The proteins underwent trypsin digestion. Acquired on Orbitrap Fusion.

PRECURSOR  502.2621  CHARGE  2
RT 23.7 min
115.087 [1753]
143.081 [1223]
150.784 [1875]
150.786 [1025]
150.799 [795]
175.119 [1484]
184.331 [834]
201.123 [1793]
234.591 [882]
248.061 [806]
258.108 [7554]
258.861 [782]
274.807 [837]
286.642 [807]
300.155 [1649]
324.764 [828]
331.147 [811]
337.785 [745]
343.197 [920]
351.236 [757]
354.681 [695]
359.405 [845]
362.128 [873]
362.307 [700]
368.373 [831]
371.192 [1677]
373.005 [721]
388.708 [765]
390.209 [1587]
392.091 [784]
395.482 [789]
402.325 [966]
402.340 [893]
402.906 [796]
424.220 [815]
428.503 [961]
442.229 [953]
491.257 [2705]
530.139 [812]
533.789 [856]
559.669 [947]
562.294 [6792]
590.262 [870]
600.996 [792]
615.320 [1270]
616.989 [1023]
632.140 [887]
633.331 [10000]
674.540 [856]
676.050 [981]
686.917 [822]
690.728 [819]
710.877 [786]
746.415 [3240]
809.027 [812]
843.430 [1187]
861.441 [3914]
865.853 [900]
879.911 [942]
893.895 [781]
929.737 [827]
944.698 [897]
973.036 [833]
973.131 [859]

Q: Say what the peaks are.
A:
- y1+ +R, 175.119
- y3+ +SQ, 390.209
- y4+ +T, 491.257
- y5+ +A, 562.294
- y6+ +A, 633.331
- y7+ +L, 746.415
- y8+ +D, 861.441
- b2+ +AA, 143.081
- b3+ +D, 258.108
- b4+ +L, 371.192
- b5+ +A, 442.229
- y6-H2O+, 615.320
- y8-H2O+, 843.430
- b5-H2O+, 424.220
- a2+, 115.087
- a4+, 343.197
- int ADL, 300.155

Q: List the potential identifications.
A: AADLAATSQR
Confidence: very high